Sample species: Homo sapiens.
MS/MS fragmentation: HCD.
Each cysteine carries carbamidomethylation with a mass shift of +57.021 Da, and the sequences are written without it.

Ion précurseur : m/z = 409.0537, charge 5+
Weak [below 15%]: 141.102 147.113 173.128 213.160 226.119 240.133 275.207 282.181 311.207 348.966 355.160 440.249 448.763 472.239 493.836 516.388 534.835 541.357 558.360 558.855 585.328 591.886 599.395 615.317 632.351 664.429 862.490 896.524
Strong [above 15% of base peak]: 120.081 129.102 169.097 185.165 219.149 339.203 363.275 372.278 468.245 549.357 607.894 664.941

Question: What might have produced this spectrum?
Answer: PALGEFVLVEKDVKIKKK
How sure: 0.99

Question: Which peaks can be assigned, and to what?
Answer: 147.113 -> y1 +K; 275.207 -> y2 +K; 516.388 -> y4 +IK; 372.278 -> y6++ +VK; 493.836 -> y8++ +KD; 558.360 -> y9++ +E; 607.894 -> y10++ +V; 169.097 -> b2 +PA; 282.181 -> b3 +L; 339.203 -> b4 +G; 468.245 -> b5 +E; 615.317 -> b6 +F; 129.102 -> y1-H2O; 549.357 -> y9-H2O++; 141.102 -> a2; 311.207 -> a4; 440.249 -> a5; 185.165 -> VL-CO internal; 213.160 -> VL internal; 472.239 -> VEKD internal; 120.081 -> F immonium

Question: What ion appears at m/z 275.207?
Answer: The signal at m/z 275.207 corresponds to y2, namely the last 2 residues (KK), charge 1+.

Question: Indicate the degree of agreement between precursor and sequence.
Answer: The theoretical m/z is 409.0542, which gives an error of -1.3 ppm.

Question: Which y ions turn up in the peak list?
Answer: y1, y2, y4, y6, y8, y9 and y10.

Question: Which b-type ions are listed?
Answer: b2, b3, b4, b5 and b6.